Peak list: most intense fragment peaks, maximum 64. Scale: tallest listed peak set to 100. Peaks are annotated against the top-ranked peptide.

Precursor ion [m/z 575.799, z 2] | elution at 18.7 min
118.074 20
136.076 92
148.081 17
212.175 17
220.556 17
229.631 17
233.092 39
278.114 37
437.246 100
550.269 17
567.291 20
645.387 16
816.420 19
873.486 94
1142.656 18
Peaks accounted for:
mz,ion
645.387,y6
873.486,y8 +PM
437.246,y8++
278.114,b2 +YN
567.291,prec-NH3++
136.076,imm Y
Leading candidate: YNPMLKAEGK
Certainty: 60%
Next best: n/a

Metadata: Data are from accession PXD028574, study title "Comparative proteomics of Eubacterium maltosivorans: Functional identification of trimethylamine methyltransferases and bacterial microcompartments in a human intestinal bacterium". Material from Eubacterium maltosivorans was analysed. The sample: material: cells; medium: basal medium with 2.5 g/L peptone and 2.5 g/L yeast extract; treatment: choline; dose: 20 mM; time: late exponential phase. Protein cleavage by trypsin. MS instrument: Orbitrap Exploris 480 | fragmentation: HCD.